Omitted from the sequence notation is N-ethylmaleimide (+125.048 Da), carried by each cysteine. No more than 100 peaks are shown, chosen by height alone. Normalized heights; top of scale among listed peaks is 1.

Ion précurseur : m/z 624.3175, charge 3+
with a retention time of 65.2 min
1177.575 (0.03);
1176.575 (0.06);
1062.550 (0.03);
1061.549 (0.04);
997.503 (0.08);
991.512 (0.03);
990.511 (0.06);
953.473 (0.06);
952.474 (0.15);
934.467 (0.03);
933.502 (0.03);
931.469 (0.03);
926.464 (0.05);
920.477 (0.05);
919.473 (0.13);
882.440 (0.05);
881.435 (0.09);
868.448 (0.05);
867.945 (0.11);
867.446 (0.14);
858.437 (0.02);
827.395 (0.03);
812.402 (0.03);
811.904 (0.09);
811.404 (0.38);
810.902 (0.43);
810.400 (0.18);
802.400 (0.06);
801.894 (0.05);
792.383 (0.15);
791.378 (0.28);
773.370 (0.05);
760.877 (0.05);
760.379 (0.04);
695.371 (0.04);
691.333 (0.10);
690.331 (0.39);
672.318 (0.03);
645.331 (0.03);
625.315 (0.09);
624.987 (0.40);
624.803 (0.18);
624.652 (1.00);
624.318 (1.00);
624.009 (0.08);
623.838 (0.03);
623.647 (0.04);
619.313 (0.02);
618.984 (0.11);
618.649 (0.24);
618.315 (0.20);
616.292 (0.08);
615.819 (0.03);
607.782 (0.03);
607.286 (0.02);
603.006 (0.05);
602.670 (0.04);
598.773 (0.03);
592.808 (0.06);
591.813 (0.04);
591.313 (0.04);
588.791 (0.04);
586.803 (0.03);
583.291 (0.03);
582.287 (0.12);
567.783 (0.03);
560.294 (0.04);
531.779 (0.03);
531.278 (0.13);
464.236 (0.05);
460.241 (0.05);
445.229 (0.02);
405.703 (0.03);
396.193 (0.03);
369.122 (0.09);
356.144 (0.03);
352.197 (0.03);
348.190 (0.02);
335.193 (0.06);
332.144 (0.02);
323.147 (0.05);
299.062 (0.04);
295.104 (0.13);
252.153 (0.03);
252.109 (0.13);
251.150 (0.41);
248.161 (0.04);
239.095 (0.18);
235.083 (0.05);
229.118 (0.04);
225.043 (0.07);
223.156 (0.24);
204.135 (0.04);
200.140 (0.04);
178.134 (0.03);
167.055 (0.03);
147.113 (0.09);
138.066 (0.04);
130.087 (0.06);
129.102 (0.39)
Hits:
  HLTTEIDAAKTPEESTK	99%
Modified residues: none | Monoisotopic mass: 1869.9320 Da | Explained intensity: 81% | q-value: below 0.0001 | From protein: Leucine-rich PPR motif-containing protein, mitochondrial (bsf, Q9VJ86) | Precursor neutral mass: 1869.931 Da
Annotation: 129.102 is y1-H2O, 130.087 is y1-NH3, 147.113 is y1, 200.140 is internal-AK, 223.156 is a2, 229.118 is internal-ID, 248.161 is y2, 251.150 is b2, 252.153 is b2 13C, 332.144 is internal-TTE, 335.193 is y3, 348.190 is b6²⁺, 352.197 is b3, 356.144 is internal-PEE, 396.193 is y7²⁺, 405.703 is b7²⁺, 445.229 is internal-LTTE, 460.241 is y8²⁺, 464.236 is y4, 531.278 is y10²⁺, 531.779 is y10²⁺ 13C, 582.287 is b5, 583.291 is b5 13C, 588.791 is y11²⁺, 591.313 is b11²⁺, 591.813 is b11²⁺ 13C, 618.315 is parent-H2O³⁺, 618.649 is parent-H2O³⁺ 13C, 618.984 is parent-H2O³⁺ 13C2, 619.313 is parent-H2O³⁺ 13C3, 624.318 is parent³⁺, 624.652 is parent³⁺ 13C, 624.987 is parent³⁺ 13C2, 645.331 is y12²⁺, 672.318 is y6-H2O, 690.331 is y6, 691.333 is y6 13C, 695.371 is b6, 760.379 is y14²⁺, 760.877 is y14²⁺ 13C, 773.370 is y7-H2O, 791.378 is y7, 792.383 is y7 13C, 801.894 is y15-H2O²⁺, 802.400 is y15-H2O²⁺ 13C, 810.400 is b7, 810.902 is y15²⁺, 811.404 is y15²⁺ 13C, 811.904 is y15²⁺ 13C2, 812.402 is y15²⁺ 13C3, 858.437 is y16-H2O²⁺, 867.446 is y16²⁺, 867.945 is y16²⁺ 13C, 868.448 is y16²⁺ 13C2, 881.435 is b8, 882.440 is b8 13C, 919.473 is y8, 920.477 is y8 13C, 934.467 is b9-H2O, 952.474 is b9, 953.473 is b9 13C, 990.511 is y9, 991.512 is y9 13C, 1061.549 is y10, 1062.550 is y10 13C, 1176.575 is y11, 1177.575 is y11 13C

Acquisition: The sample was sourced from Drosophila melanogaster. Recorded for this sample: strain: S2R+; material: cells; genotype: control knockdown (lacZ dsRNA). Digestion: trypsin. Spectra were acquired by HCD fragmentation; the instrument was Q Exactive Plus.